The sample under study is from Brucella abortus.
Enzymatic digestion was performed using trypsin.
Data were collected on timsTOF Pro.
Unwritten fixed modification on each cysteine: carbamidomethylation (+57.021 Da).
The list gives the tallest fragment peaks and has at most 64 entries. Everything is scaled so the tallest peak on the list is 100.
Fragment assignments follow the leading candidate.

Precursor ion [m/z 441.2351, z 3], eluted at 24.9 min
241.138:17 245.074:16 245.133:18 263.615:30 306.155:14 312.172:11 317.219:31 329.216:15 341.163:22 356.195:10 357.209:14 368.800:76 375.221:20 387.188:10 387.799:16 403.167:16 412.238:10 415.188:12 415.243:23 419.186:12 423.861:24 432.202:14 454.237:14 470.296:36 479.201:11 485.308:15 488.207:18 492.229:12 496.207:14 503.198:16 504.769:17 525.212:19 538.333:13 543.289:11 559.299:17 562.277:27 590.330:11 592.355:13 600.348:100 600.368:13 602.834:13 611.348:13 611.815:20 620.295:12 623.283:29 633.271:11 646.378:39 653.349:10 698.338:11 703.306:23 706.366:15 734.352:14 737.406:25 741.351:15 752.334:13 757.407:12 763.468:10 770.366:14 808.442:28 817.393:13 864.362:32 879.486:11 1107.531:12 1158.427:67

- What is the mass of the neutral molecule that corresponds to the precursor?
  Subtract 1.00728 from the m/z and multiply the result by 3: 1320.683 Da.

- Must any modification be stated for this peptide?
  No modifications to list.

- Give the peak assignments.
  317.219  y(3)+ +GIK
600.348  y(5)+ +PW
737.406  y(6)+ +H
808.442  y(7)+ +A
879.486  y(8)+ +A
504.769  y(9)++ +E
562.277  y(10)++ +D
611.815  y(11)++ +V
306.155  int(AHP)
341.163  int(PWG)

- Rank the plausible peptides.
  VVDEAAHPWGIK - 99%

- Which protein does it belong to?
  SPFH domain/Band 7 family protein (BruAb2_0075, Q57A08), residues 145 to 156.

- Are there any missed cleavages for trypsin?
  None present.

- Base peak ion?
  For m/z 600.348, the assignment is y(5)+: the last 5 residues (PWGIK), charge 1+.